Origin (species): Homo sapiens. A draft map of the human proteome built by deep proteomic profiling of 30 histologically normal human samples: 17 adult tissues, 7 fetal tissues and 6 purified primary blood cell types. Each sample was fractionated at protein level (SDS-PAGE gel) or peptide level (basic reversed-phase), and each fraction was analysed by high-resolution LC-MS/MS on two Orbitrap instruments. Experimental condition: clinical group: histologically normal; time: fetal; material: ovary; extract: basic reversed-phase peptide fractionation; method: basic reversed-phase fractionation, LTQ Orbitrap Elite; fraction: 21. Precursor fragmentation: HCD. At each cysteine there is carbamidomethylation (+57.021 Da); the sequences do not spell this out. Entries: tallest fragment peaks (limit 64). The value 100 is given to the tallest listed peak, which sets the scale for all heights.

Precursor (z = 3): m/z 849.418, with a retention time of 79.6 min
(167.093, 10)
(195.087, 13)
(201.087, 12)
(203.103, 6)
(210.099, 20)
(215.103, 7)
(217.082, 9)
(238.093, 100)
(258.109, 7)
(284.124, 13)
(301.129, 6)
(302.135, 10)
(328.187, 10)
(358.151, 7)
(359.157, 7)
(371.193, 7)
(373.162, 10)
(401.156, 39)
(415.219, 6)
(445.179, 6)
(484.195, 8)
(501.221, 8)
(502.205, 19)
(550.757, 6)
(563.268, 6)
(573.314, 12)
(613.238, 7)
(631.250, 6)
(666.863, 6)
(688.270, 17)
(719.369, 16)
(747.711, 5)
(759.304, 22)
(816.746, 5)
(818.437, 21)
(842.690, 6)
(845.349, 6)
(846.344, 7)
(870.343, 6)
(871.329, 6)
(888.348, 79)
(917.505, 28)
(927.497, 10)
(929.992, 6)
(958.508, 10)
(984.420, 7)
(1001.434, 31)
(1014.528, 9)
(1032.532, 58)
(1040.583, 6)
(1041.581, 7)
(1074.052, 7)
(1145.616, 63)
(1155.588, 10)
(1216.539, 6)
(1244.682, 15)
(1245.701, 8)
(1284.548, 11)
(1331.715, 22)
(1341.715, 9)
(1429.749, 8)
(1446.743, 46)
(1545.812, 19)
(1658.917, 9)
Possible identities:
#1 [Carbamyl]-GHYTEGAELVDSVLDVVRKEAES (confidence 99%)
Modifications: carbamylation on the N-terminus; Formula: C108H172N30O41; Theoretical neutral mass: 2545.2296 Da; Matched intensity: 83%
Annotated peaks: 563.268: y5 | 719.369: y6 | 818.437: y7 | 917.505: y8 | 1032.532: y9 | 1145.616: y10 | 573.314: y10++ | 1244.682: y11 | 1331.715: y12 | 1446.743: y13 | 1545.812: y14 | 929.992: y17++ | 958.508: y18++ | 238.093: b2 | 401.156: b3 | 502.205: b4 | 631.250: b5 | 688.270: b6 | 759.304: b7 | 888.348: b8 | 1001.434: b9 | 501.221: b9++ | 550.757: b10++ | 217.082: y2-H2O | 1014.528: y9-H2O | 484.195: b4-H2O | 613.238: b5-H2O | 870.343: b8-H2O | 1284.548: b12-H2O | 210.099: a2 | 373.162: a3 | 201.087: internal-AE | 215.103: internal-VD | 258.109: internal-EGA | 284.124: internal-VDS-H2O | 301.129: internal-HY | 302.135: internal-VDS | 328.187: internal-LVD | 359.157: internal-TEGA | 371.193: internal-GAEL | 415.219: internal-LVDS